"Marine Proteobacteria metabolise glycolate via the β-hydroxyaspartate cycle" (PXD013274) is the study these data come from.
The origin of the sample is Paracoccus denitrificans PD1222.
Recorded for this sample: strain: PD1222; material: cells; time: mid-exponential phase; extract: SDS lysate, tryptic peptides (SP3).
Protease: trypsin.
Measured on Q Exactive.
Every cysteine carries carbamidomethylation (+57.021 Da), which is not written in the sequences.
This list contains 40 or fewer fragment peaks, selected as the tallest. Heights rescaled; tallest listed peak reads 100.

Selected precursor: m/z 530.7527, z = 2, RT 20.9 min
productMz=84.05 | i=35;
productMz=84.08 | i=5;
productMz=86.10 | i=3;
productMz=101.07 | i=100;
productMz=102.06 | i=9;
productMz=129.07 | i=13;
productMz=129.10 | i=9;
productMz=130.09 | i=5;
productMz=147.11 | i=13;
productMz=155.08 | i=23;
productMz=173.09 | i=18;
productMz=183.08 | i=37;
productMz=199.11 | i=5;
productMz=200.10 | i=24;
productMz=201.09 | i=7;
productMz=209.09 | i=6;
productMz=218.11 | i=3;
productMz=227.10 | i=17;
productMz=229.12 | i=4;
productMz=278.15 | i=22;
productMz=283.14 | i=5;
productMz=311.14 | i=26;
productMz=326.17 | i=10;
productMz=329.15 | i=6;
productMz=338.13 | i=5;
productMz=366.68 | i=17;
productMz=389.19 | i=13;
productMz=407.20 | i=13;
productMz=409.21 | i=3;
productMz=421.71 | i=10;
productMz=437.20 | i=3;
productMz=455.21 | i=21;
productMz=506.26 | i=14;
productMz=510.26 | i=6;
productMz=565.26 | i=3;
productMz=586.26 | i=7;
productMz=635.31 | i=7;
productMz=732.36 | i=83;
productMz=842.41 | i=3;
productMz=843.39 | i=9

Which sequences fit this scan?
EAQPEVEMK - 99%

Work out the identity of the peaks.
ion	m/z
y1	147.11
y2	278.15
y3	407.20
y4	506.26
y5	635.31
y6	732.36
y6^2	366.68
b2	201.09
b3	329.15
y1-18	129.10
y1-17	130.09
y3-18	389.19
y7-18	842.41
y7-17	843.39
y7-18^2	421.71
b2-18	183.08
b3-18	311.14
a1	102.06
a2	173.09
int(PE-28)	199.11
int(AQ)	200.10
int(PE-18)	209.09
int(PE)	227.10
int(EV)	229.12
int(PEV)	326.17
int(PEVE)	455.21
int(PEVEM)	586.26
E-18 immonium	84.05
K-17 immonium	84.08
Q immonium	101.07

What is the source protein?
Trigger factor (tig, A1B0F4), residues 34 to 42.